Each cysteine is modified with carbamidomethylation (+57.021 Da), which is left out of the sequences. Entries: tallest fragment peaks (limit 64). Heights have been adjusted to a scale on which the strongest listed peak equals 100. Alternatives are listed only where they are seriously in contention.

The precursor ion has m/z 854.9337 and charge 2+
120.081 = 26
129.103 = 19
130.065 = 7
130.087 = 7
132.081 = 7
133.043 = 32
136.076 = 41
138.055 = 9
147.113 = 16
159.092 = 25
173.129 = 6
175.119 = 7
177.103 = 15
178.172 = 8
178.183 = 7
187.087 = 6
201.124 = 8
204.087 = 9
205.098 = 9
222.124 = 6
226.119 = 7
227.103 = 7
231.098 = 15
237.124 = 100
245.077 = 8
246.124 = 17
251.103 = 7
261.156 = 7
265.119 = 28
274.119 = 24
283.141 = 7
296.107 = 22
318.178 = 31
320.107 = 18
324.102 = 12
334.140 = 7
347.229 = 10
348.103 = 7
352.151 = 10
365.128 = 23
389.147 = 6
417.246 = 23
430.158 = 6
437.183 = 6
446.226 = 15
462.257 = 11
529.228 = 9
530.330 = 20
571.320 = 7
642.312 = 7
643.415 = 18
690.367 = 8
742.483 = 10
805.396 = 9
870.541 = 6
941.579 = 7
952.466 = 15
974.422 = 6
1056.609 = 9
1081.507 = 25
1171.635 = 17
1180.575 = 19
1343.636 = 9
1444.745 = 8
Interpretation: TYSWDN[Deamidated]AQVILVGNK (low, 50%); TYSWDN[Deamidated]AQVLLVGNK (low, 50%)
Neutral mass: 1707.853 Da
Marked peaks under the best match: 237.124 = a2, 136.076 = imm Y, 318.178 = y3, 265.119 = b2, 159.092 = imm W, 274.119 = internal SW, 417.246 = y4, 530.330 = y5, 129.103 = y1-H2O, 643.415 = y6, 1171.635 = y11, 246.124 = internal SW-CO, 147.113 = y1, 352.151 = b3, 742.483 = y7, 1056.609 = y10, 1444.745 = y13, 941.579 = y9, 261.156 = y2, 130.087 = y1-NH3, 334.140 = b3-H2O, 251.103 = internal YS, 437.183 = internal YSW, 389.147 = internal SWD, 870.541 = y8, 430.158 = internal DN[Deamidated]AQ

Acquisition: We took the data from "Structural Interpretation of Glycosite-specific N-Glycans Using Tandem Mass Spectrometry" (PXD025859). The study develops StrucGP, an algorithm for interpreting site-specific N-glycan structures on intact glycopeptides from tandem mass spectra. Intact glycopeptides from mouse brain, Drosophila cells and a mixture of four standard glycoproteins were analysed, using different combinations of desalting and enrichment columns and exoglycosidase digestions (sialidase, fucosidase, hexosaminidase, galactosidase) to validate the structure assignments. Proteolytic enzyme: trypsin. Spectra were acquired by HCD fragmentation; the instrument was Orbitrap Fusion Lumos.